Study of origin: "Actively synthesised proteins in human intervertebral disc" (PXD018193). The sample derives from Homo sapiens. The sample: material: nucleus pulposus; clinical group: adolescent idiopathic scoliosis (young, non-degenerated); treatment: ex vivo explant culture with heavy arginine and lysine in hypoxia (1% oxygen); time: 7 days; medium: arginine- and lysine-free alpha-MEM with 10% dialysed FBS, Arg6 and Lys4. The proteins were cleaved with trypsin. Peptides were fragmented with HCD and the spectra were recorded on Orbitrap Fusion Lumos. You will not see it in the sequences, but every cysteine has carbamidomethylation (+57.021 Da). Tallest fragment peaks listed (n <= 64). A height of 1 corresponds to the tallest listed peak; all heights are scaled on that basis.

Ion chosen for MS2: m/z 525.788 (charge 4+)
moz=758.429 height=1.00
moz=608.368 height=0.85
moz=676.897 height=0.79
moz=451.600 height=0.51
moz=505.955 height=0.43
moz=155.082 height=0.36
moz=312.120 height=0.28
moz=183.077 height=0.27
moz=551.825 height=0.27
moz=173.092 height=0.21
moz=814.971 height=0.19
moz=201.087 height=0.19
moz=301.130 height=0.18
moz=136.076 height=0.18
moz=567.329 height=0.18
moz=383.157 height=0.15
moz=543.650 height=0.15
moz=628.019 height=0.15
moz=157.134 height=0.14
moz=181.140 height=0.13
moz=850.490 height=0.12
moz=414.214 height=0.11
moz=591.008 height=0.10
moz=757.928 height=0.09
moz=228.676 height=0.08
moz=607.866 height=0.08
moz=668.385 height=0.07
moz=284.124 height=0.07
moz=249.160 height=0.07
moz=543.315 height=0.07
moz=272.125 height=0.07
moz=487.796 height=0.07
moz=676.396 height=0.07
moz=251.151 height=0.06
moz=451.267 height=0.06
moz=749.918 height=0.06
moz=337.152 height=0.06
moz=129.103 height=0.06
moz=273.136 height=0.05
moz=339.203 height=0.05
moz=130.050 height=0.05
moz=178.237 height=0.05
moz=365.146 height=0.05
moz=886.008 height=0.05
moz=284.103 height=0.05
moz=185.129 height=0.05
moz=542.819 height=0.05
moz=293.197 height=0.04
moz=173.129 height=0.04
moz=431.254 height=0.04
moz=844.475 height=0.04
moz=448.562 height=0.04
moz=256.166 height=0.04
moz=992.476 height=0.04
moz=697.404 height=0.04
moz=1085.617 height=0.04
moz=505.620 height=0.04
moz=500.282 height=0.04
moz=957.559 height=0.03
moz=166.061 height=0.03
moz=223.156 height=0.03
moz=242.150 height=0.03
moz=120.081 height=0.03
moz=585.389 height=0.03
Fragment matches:
m/z 181.140: y1
m/z 228.676: y3(2+)
m/z 585.389: y4
m/z 293.197: y4(2+)
m/z 431.254: y6(2+)
m/z 487.796: y7(2+)
m/z 551.825: y8(2+)
m/z 608.368: y9(2+)
m/z 676.897: y10(2+)
m/z 451.600: y10(3+)
m/z 758.429: y11(2+)
m/z 505.955: y11(3+)
m/z 814.971: y12(2+)
m/z 543.650: y12(3+)
m/z 850.490: y13(2+)
m/z 567.329: y13(3+)
m/z 886.008: y14(2+)
m/z 591.008: y14(3+)
m/z 201.087: b2
m/z 697.404: y5-NH3
m/z 844.475: y6-NH3
m/z 957.559: y7-NH3
m/z 1085.617: y8-NH3
m/z 542.819: y8-H2O(2+)
m/z 543.315: y8-NH3(2+)
m/z 668.385: y10-NH3(2+)
m/z 749.918: y11-NH3(2+)
m/z 183.077: b2-H2O
m/z 312.120: b3-H2O
m/z 383.157: b4-H2O
m/z 173.092: a2
m/z 157.134: int. AI-CO
m/z 185.129: int. AI
m/z 223.156: int. HL-CO
m/z 242.150: int. LQ
m/z 251.151: int. HL
m/z 256.166: int. AAI
m/z 272.125: int. AEA
m/z 273.136: int. YH-CO
m/z 301.130: int. YH
m/z 414.214: int. IYH
m/z 120.081: Imm-F
m/z 136.076: Imm-Y
Peptide call: EAEAAIYHLQLFEELR(+6)R(+6) (confidence 0.99)
Mods: a heavy SILAC label on R16 and a heavy SILAC label on R17 | Molecular formula: C82[13C]12H146N26O28 | Calculated mass: 2099.1202 Da | Bond coverage: 13 of 16 | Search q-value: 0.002 | Organism: Homo sapiens | Observed mass: 2099.123 Da